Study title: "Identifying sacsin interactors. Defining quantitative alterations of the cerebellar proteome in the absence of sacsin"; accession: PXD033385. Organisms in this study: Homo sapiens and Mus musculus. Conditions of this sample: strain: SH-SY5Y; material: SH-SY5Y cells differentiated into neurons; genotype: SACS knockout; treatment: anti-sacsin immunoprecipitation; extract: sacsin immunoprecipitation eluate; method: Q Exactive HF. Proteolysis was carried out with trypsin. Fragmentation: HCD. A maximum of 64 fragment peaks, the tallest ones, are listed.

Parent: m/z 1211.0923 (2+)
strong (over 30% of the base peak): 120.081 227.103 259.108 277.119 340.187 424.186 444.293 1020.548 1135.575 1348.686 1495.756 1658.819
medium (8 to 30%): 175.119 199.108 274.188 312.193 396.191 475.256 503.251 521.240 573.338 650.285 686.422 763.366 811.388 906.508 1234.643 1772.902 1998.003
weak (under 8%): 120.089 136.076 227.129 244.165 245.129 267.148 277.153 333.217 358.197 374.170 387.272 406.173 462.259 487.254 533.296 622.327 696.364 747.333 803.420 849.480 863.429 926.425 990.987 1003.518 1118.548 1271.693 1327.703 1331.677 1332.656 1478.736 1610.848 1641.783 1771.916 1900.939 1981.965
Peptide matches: {"[Acetyl]-SFFPELYFNVDNGYLEGLVR": "99%"}
PTMs: acetylation on the N-terminus; Molecular formula: C115H161N25O33; Theoretical neutral mass: 2420.1689 Da; Error: +0.5 ppm; Intensity explained: 88%; Measured neutral mass: 2420.170 Da
Matched peaks: {"120.081": "imm(F)", "136.076": "imm(Y)", "175.119": "y1", "199.108": "internal PE-CO", "227.103": "internal PE", "245.129": "internal FP", "259.108": "b2-H2O", "274.188": "y2", "277.119": "b2", "277.153": "internal LY", "340.187": "internal PEL", "374.170": "internal FPE", "387.272": "y3", "396.191": "a3", "406.173": "b3-H2O", "424.186": "b3", "444.293": "y4", "487.254": "internal FPEL", "503.251": "internal PELY", "521.240": "b4", "573.338": "y5", "650.285": "b5", "686.422": "y6", "763.366": "b6", "849.480": "y7", "906.508": "y8", "926.425": "b7", "990.987": "y17-NH3++", "1003.518": "y9-NH3", "1020.548": "y9", "1118.548": "y10-NH3", "1135.575": "y10", "1234.643": "y11", "1348.686": "y12", "1478.736": "y13-NH3", "1495.756": "y13", "1641.783": "y14-NH3", "1658.819": "y14", "1771.916": "y15", "1900.939": "y16", "1998.003": "y17"}